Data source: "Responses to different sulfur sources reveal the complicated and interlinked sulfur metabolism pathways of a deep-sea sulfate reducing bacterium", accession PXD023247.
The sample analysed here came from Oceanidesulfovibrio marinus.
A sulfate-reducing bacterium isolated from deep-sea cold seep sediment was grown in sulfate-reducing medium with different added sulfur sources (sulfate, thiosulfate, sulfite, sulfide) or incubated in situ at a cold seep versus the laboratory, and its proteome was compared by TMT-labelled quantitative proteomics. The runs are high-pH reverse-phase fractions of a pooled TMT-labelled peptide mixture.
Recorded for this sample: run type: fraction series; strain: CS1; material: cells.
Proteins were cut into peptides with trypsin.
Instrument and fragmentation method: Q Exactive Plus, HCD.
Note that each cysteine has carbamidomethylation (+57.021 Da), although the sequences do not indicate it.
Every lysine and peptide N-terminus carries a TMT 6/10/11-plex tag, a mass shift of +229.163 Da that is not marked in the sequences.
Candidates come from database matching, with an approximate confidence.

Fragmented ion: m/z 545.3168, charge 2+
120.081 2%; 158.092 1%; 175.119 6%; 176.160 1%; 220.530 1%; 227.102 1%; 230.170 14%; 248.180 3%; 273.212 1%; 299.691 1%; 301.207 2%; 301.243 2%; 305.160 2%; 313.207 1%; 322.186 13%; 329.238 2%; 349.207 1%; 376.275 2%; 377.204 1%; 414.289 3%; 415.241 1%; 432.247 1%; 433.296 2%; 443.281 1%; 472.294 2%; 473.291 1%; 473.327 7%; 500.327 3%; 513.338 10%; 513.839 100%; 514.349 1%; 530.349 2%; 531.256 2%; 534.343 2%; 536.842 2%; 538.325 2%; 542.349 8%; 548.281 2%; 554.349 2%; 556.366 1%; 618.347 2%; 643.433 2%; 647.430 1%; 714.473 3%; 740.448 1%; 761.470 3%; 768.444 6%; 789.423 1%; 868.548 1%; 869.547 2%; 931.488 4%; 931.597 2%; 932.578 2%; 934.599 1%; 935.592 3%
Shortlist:
1. ALQPEFR	99%
Modifications: only the fixed ones
Formula: C47[13C]4H81N12[15N]O13
Monoisotopic mass: 1088.6181 Da
Precursor mass error: +0.8 ppm
Share of listed intensity explained: 26%
Backbone bonds with an ion: 5 of 6
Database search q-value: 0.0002
Protein: Serine hydroxymethyltransferase (glyA, A0ABX6NLR3)
Protein's organism: Oceanidesulfovibrio marinus
Neutral mass: 1088.619 Da
Order not fixed by the main ion series: P4-E5
Annotation:
230.170,cleaved tag
322.186,y2
542.349,b3
175.119,y1
768.444,b5
414.289,b2
301.207,b1
120.081,imm. F
305.160,y2-NH3
548.281,y4
531.256,y4-NH3
789.423,y6
273.212,a1
740.448,a5
158.092,y1-NH3
514.349,a3